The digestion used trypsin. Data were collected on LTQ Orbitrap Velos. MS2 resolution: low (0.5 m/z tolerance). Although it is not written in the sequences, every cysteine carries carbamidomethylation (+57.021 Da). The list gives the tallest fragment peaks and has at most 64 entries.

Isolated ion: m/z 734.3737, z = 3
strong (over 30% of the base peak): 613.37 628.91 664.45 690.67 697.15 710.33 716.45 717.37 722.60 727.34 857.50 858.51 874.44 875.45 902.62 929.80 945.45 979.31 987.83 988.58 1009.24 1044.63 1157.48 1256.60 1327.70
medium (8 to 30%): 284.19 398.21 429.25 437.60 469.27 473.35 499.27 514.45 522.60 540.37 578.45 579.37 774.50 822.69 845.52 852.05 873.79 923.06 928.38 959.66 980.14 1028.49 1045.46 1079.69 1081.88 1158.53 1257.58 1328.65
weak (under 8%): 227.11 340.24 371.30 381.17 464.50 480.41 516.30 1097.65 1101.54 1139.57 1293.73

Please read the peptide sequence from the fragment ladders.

The precursor's neutral mass is 2200.099 Da, given m/z 734.3737 and charge 3+.

The y ions, taken from the C-terminus, build up from water plus a proton (19.018):
y2 284.19: +265.17 = a gap that may be H + K/Q (this step gives no order)
y3 398.21: +114.02 = N
y4 499.27: +101.06 = T
y5 613.37: +114.10 = N
y6 727.34: +113.97 = N
y7 874.44: +147.10 = F
y8 945.45: +71.01 = A
End of the y ladder to MH+: 1255.66 = a gap, left open

The b series goes from the N-terminus, and its starting value is a proton (1.007):
b2 227.11: +226.10 = a gap that may be E + P, or L/I + L/I (this step gives no order)
b3 340.24: +113.13 = L/I
b4 469.27: +129.03 = E
b5 540.37: +71.10 = A
b? 1028.49: +488.12 = a gap, left open
b? 1157.48: +128.99 = E
b? 1256.60: +99.12 = V
b? 1327.70: +71.10 = A

Reading, N- to C-terminus: <gap 226.10>LEA<gap 488.12>EVAFNNTN<gap 265.17> (unresolved stretches are given as masses). Leu and Ile weigh the same, so both are written L.

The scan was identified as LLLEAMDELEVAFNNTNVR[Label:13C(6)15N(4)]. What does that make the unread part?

The gap of 226.10 is LL, calculated 226.168.
The gap of 488.12 is MDEL, calculated 488.194.
The gap of 265.17 is VR[Label:13C(6)15N(4)], calculated 265.178.
Its calculated mass is 2200.107 Da, and the precursor gives 2200.099.

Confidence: high
Fragment annotation: b2 at 227.11; y2 at 284.19; b3 at 340.24; y3-NH3 at 381.17; y3 at 398.21; b4 at 469.27; y8(2+) at 473.35; y4 at 499.27; y9(2+) at 522.60; b5 at 540.37; y10-H2O(2+) at 578.45; b10(2+) at 579.37; y5 at 613.37; b11(2+) at 628.91; b12(2+) at 664.45; y6 at 727.34; b15(2+) at 852.05; y7 at 874.44; y7+i at 875.45; b16(2+) at 902.62; y8-NH3 at 928.38; y8 at 945.45; b17(2+) at 959.66; y17(2+) at 987.83; b18(2+) at 1009.24; b9 at 1028.49; y18(2+) or y9 at 1044.63; b10-H2O at 1139.57; b10 at 1157.48; b10+i at 1158.53; b11 at 1256.60; b11+i at 1257.58; b12 at 1327.70; b12+i at 1328.65